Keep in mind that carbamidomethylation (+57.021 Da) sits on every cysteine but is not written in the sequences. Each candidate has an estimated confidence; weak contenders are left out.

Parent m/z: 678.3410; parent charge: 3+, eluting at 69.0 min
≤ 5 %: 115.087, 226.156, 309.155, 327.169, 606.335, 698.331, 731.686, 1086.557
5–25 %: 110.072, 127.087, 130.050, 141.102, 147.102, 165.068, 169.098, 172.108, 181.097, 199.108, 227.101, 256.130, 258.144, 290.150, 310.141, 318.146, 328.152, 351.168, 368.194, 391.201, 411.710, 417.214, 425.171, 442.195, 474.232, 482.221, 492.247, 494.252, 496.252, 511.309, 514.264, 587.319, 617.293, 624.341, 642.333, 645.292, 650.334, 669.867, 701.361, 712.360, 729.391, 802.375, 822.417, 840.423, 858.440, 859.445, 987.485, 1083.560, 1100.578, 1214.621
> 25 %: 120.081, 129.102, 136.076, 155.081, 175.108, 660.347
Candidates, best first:
- (ac)-SKQQPTQFINPETPGYVG	0.98
Mods: acetylation on the N-terminus
Formula: C91H137N23O30
Calculated monoisotopic mass: 2031.9902 Da
Precursor mass error: +5.4 ppm
Share of listed intensity explained: 62%
Backbone bonds with an ion: 10 of 17
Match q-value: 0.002
Neutral mass: 2032.001 Da
Identified fragments:
* 175.108 = y2
* 492.247 = y5
* 130.050 = b1
* 258.144 = b2
* 514.264 = b4
* 712.360 = b6
* 840.423 = b7
* 987.485 = b8
* 494.252 = b8(2+)
* 1100.578 = b9
* 1214.621 = b10
* 368.194 = b3-18
* 496.252 = b4-18
* 822.417 = b7-18
* 411.710 = b7-18(2+)
* 1083.560 = b9-17
* 127.087 = int. PG-28
* 155.081 = int. PG
* 181.097 = int. PT-18
* 199.108 = int. PT
* 227.101 = int. PE
* 256.130 = int. TPG
* 309.155 = int. QPT-18
* 310.141 = int. PET-18
* 318.146 = int. PGY
* 327.169 = int. QPT
* 328.152 = int. PET
* 417.214 = int. PGYV
* 442.195 = int. NPET
* 587.319 = int. PTQFI
* 645.292 = int. PETPGY
* 701.361 = int. PTQFIN
* 120.081 = imm F
* 136.076 = imm Y

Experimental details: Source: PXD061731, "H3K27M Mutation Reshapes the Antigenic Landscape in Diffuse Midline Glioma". Sampled organism(s): Homo sapiens. Protease: none. Tandem mass spectra were obtained on Orbitrap Exploris 480 by means of HCD fragmentation.